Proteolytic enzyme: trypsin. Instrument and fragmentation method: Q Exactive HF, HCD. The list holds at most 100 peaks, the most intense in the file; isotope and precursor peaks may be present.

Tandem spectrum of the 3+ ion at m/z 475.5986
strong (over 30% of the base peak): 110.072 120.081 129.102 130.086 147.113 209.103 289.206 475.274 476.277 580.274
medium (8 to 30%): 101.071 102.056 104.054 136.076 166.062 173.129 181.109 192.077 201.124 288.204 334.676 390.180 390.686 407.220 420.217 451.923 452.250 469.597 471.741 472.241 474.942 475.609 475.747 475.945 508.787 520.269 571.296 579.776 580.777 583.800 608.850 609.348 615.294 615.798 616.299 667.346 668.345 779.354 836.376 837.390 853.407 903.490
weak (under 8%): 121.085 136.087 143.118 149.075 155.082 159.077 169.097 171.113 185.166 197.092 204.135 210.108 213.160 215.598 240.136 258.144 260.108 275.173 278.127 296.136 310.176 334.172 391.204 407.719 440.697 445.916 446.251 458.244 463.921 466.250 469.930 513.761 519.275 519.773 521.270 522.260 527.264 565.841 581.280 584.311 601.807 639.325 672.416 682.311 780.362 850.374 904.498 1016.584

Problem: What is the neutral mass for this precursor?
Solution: By the relation M = (m/z − 1.00728) × 3, M is 1423.774 Da.

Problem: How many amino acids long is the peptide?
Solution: Its length is 12 residues.

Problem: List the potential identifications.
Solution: AHSLLCQQRIQK, probability 99%

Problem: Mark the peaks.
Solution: y1-H2O = 129.102; b2 = 209.103; imm H = 110.072; y1 = 147.113; y1-NH3 = 130.086; y10++ = 608.850; y7 = 903.490; imm Q = 101.071; a2 = 181.109; y7++ = 452.250; precursor-H2O+++ = 469.597; y11+++ = 451.923; y10++ M+1 = 609.348; y8++ = 508.787; y8 = 1016.584; y7 M+1 = 904.498; y5 = 672.416; b9++ M+1 = 519.773; y2 = 275.173; b3 = 296.136; b4-H2O = 391.204; int(LLCQ) = 458.244; b2 M+1 = 210.108; b9++ = 519.275; precursor-H2O+++ M+1 = 469.930; b3-H2O = 278.127; y2-NH3 = 258.144